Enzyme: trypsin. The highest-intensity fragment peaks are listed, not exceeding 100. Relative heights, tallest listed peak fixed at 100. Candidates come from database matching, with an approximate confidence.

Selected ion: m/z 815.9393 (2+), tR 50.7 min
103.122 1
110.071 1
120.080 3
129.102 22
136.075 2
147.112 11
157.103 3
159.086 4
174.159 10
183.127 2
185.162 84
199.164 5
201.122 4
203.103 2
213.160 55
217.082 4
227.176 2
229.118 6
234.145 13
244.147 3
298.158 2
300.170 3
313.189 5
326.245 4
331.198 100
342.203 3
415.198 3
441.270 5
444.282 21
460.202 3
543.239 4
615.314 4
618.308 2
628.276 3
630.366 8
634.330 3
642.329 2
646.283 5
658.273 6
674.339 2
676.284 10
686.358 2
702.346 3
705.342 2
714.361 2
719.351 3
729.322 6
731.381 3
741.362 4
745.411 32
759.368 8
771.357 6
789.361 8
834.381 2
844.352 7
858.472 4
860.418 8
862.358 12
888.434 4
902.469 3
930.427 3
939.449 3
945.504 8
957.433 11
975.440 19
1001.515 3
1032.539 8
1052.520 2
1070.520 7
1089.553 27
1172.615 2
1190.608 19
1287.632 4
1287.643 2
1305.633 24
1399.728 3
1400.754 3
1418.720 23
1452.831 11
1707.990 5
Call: VILDTGSSDLWIPSK (confidence 99%)
Modified residues: none; Calculated monoisotopic mass: 1629.8614 Da; Explained intensity: 65%; Backbone bonds with an ion: 13 of 14; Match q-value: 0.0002; Precursor neutral mass: 1629.864 Da; Order taken from the database: V1-I2
Marked peaks: y1-H2O (129.102) | y1 (147.112) | a2 (185.162) | LD-CO internal (201.122) | b2 (213.160) | DT internal (217.082) | IL internal (227.176) | LD internal (229.118) | y2 (234.145) | LW internal (300.170) | y3-H2O (313.189) | b3 (326.245) | y3 (331.198) | ILD internal (342.203) | DLW internal (415.198) | b4 (441.270) | y4 (444.282) | y5 (630.366) | y7 (858.472) | b9 (888.434) | y8 (945.504) | b10 (1001.515) | y9 (1032.539) | y10 (1089.553) | y11 (1190.608) | y12-H2O (1287.632) | y12 (1305.633) | y13 (1418.720)